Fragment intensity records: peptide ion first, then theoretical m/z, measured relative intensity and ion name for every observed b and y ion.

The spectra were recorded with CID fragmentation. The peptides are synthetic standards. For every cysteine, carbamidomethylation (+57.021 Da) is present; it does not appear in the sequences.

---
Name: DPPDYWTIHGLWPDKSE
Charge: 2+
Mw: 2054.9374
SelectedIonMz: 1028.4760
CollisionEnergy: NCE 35
mzs: [970.9625, 575.2672, 1481.6848, 922.4361, 761.3464, 816.3963, 931.4520, 954.9494, 988.4411, 1068.5109, 1295.6055, 874.4305, 1125.5000, 1181.5950, 1282.6426]
intensities: [999, 50, 50, 40, 30, 20, 20, 20, 20, 20, 20, 10, 10, 10, 10]
label: ["y16++", "y5", "b12", "y15++", "y6", "y13++", "y8", "b16++", "b8", "y9", "b11", "y7", "b9", "y10", "y11"]

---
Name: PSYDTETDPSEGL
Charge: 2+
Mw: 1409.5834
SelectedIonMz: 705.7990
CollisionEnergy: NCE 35
mzs: [502.2508, 909.3472, 617.2777, 794.3203, 1222.4746, 693.2726, 847.3680, 718.3254, 564.2300, 463.1823, 948.4156, 1279.4961, 1093.4320, 1063.4426, 318.1660, 405.1980, 1006.4000]
intensities: [999, 909, 400, 300, 200, 140, 140, 110, 100, 60, 60, 50, 40, 30, 20, 20, 10]
label: ["y5", "b8", "y6", "b7", "b11", "b6", "y8", "y7", "b5", "b4", "y9", "b12", "b10", "y10", "y3", "y4", "b9"]

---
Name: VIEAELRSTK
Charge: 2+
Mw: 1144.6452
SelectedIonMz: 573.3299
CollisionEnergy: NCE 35
mzs: [933.5000, 467.2536, 804.4574, 523.7957, 604.3777, 733.4203, 999.5469, 213.1598, 491.2936, 402.7323, 342.2024, 335.1925, 811.4672, 542.2820, 898.4993, 413.2395, 248.1605, 500.2771, 1046.5841, 367.2138, 655.3661, 406.2372]
intensities: [999, 769, 579, 559, 350, 330, 310, 270, 210, 170, 140, 120, 120, 110, 70, 60, 50, 50, 40, 20, 20, 10]
label: ["y8", "y8++", "y7", "y9++", "y5", "y6", "b9", "b2", "y4", "y7++", "b3", "y3", "b7", "b5", "b8", "b4", "y2", "b9++", "y9", "y6++", "b6", "b7++"]